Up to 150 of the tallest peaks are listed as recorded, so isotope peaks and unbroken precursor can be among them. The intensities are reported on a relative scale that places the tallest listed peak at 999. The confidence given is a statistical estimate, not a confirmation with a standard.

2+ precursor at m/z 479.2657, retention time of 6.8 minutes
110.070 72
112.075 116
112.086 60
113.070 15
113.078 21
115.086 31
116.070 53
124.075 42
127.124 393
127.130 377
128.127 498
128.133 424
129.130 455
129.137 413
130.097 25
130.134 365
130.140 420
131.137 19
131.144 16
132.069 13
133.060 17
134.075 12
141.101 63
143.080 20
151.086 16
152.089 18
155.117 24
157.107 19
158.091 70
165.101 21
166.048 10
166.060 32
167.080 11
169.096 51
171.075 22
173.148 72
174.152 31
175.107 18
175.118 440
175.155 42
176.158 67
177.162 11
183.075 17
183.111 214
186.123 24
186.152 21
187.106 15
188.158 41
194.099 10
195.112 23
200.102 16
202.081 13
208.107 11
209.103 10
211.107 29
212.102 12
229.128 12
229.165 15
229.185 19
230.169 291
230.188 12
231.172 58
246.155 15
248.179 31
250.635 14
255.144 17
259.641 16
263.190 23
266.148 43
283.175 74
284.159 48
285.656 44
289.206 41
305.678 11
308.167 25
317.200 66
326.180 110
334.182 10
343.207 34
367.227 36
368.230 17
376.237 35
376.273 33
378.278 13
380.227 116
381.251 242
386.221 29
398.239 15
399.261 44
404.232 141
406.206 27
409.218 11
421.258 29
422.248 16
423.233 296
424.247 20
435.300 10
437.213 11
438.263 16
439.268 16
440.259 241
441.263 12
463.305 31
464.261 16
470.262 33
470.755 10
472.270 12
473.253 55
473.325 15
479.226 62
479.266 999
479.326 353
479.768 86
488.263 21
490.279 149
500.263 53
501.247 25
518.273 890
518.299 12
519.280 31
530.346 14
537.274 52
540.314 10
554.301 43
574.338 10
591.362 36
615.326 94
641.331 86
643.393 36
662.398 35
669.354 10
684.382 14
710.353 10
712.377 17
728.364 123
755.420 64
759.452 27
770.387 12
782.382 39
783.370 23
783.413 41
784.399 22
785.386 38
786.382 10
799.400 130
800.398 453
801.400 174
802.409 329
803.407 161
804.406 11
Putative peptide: [TMT6plex]-SSNPPAR (0.99)
Chemical formula: C37[13C]4H69N12[15N]O13
Cleavages seen: 6 of 6
Residues whose order the peaks leave open: none
Marked peaks: 479.266 p++; 518.273 b3; 128.127 reporter; 129.130 reporter; 175.118 y1; 128.133 reporter; 130.140 reporter; 129.137 reporter; 127.124 reporter; 127.130 reporter; 130.134 reporter; 423.233 y4-NH3; 230.169 tag ion; 440.259 y4; 490.279 a3; 404.232 b2; 326.180 y3-NH3; 615.326 b4; 641.331 y6; 479.768 p++ 13C; 158.091 y1-NH3; 317.200 b1; 755.420 a6; 141.101 int(PA-CO); 112.086 immonium R-NH3; 231.172 tag ion 13C; 500.263 b3-H2O; 537.274 y5-NH3; 169.096 int(PA); 266.148 int(PPA); 554.301 y5; 289.206 a1; 783.413 b6; 376.237 a2; 343.207 y3; 470.262 p-H2O++; 519.280 b3 13C; 386.221 b2-H2O; 501.247 b3-NH3; 195.112 int(PP); 131.137 reporter; 157.107 y1-H2O; 712.377 b5; 422.248 y4-H2O; 131.144 reporter; 246.155 y2; 684.382 a5; 202.081 int(SN); 441.263 y4 13C; 229.128 y2-NH3; 212.102 int(NP); 470.755 p-NH3++

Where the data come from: Peptides were produced with trypsin as the protease. Fragmentation | HCD.